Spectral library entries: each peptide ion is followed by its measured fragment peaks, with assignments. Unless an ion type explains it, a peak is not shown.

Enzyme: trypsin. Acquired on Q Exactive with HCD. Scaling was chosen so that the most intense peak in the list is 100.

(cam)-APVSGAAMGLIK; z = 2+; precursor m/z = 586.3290
84.081 23 = K-NH3 immonium
86.097 88 = L/I immonium
101.071 65 = a1
129.102 19 = y1-H2O
130.086 10 = y1-NH3
147.113 22 = y1
169.133 53 = internal PV-CO
197.128 35 = internal PV
198.123 24 = a2
199.180 19 = internal LI-CO
226.118 17 = b2
227.174 11 = internal LI
242.186 13 = y2-H2O
260.196 9 = y2
284.161 8 = internal PVS
430.301 9 = y4
513.295 8 = y11-H2O^2+
522.299 41 = y11^2+
703.411 6 = y7
847.469 100 = y9
894.456 9 = b10-H2O
946.537 44 = y10
1043.592 21 = y11
Assignment confidence: 85%